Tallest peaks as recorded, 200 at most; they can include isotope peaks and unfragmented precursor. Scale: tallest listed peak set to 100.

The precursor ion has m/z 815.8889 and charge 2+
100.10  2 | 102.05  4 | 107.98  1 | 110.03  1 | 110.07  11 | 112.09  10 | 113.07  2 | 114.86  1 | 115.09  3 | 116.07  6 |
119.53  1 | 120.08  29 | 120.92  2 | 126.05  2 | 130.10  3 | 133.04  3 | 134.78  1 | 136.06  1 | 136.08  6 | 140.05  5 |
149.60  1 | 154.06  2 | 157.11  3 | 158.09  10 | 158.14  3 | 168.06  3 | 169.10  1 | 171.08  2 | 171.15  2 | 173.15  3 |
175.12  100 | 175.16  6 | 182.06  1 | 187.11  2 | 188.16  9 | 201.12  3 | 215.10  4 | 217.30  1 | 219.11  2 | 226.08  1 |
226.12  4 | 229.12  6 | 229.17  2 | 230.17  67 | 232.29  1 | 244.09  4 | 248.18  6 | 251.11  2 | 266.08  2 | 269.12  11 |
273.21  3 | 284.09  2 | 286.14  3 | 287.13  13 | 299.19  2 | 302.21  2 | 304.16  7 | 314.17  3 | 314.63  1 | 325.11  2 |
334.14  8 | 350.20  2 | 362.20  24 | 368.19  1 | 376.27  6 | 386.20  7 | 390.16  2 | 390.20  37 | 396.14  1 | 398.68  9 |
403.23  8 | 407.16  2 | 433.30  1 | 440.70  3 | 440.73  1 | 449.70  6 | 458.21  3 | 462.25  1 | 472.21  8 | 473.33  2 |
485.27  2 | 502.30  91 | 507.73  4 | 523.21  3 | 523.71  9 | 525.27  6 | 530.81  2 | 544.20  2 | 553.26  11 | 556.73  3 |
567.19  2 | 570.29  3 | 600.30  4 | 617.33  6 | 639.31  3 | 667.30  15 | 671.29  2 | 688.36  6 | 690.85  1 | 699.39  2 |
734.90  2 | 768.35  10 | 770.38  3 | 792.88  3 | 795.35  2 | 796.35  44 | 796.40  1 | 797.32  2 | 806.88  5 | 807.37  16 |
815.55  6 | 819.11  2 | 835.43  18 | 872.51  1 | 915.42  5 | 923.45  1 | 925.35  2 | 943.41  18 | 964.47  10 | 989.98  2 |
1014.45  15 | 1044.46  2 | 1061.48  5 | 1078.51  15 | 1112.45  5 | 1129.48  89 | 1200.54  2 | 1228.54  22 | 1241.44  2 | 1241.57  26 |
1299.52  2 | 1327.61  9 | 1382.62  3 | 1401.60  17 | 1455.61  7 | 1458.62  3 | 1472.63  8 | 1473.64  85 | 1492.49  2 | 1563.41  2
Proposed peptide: (tmt)-C(cam)YNEFADVVER
ID confidence: confident, 99%
Chemical formula: C68[13C]4H108N17[15N]O23S
Calculated mass: 1629.7660 Da
Matched intensity: 69%
Source protein: ADF-H domain-containing protein (NEMVEDRAFT_v1g236760, A7RYS8)
Protein positions: 146-156
Organism: Nematostella vectensis
Precursor neutral mass: 1629.763 Da
Order not fixed by the main ion series: none
Identified fragments: 102.05 -> imm(E) | 112.09 -> imm(R-NH3) | 120.08 -> imm(F) | 133.04 -> imm(C(cam)) | 136.08 -> imm(Y) | 157.11 -> y_1-H2O | 158.09 -> y_1-NH3 | 175.12 -> y_1 | 187.11 -> internal DV-CO | 201.12 -> internal VE-CO | 215.10 -> internal DV | 219.11 -> internal FA | 226.08 -> internal NE-H2O | 229.12 -> internal VE | 230.17 -> whole tag | 244.09 -> internal NE | 286.14 -> internal ADV | 287.13 -> y_2-NH3 | 304.16 -> y_2 | 314.17 -> internal DVV | 334.14 -> internal FAD | 362.20 -> a_1 | 386.20 -> y_3-NH3 | 390.20 -> b_1 | 403.23 -> y_3 | 407.16 -> internal YNE | 485.27 -> y_4-NH3 | 502.30 -> y_4 | 525.27 -> a_2 | 553.26 -> b_2 | 600.30 -> y_5-NH3 | 617.33 -> y_5 | 639.31 -> a_3 | 667.30 -> b_3 | 688.36 -> y_6 | 768.35 -> a_4 | 796.35 -> b_4 | 806.88 -> parent-H2O²⁺ | 807.37 -> parent-NH3²⁺ | 835.43 -> y_7 | 915.42 -> a_5 | 943.41 -> b_5 | 964.47 -> y_8 | 1014.45 -> b_6 | 1061.48 -> y_9-NH3 | 1078.51 -> y_9 | 1112.45 -> b_7-NH3 | 1129.48 -> b_7 | 1228.54 -> b_8 | 1241.57 -> y_10 | 1327.61 -> b_9

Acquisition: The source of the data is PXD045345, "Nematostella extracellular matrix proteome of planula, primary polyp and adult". In terms of species, the sample is from Nematostella vectensis. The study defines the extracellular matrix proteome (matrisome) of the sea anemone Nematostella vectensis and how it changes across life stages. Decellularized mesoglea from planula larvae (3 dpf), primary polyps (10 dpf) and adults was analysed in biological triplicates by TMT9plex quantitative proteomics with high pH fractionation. Digestion enzyme: trypsin. Spectra from Q Exactive.